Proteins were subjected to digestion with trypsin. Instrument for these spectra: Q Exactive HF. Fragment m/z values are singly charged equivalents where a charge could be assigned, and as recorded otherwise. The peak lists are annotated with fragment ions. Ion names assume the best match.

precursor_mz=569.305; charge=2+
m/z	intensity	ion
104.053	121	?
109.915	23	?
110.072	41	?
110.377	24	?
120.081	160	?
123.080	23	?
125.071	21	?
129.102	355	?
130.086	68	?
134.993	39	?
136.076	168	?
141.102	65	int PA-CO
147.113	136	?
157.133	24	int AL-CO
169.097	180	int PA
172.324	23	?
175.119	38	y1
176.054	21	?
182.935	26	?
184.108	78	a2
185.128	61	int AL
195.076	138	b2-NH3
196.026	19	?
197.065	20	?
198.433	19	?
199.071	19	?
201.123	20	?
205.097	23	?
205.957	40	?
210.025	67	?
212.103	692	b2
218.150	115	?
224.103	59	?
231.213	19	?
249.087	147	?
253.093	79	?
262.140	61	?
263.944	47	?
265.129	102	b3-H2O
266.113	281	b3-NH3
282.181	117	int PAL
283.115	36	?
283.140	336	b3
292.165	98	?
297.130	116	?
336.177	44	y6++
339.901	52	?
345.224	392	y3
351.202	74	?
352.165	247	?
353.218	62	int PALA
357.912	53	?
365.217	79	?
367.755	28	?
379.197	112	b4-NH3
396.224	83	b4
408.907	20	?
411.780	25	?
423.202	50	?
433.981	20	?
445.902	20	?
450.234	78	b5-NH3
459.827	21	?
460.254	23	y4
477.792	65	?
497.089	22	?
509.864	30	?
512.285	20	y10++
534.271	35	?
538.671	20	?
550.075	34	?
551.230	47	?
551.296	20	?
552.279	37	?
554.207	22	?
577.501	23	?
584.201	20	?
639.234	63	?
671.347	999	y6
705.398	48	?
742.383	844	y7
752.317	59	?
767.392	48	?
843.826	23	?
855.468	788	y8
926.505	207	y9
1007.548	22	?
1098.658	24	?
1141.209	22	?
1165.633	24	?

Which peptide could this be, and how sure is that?
NPALAPNDGIR (99%)

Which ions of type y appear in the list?
y1, y3, y4, y6, y7, y8, y9 and y10.

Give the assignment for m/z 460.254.
The signal at m/z 460.254 corresponds to y4, namely the last 4 residues (DGIR), charge 1+.

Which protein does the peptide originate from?
Glucose-6-phosphate isomerase (pgi, P52983), residues 74 to 84.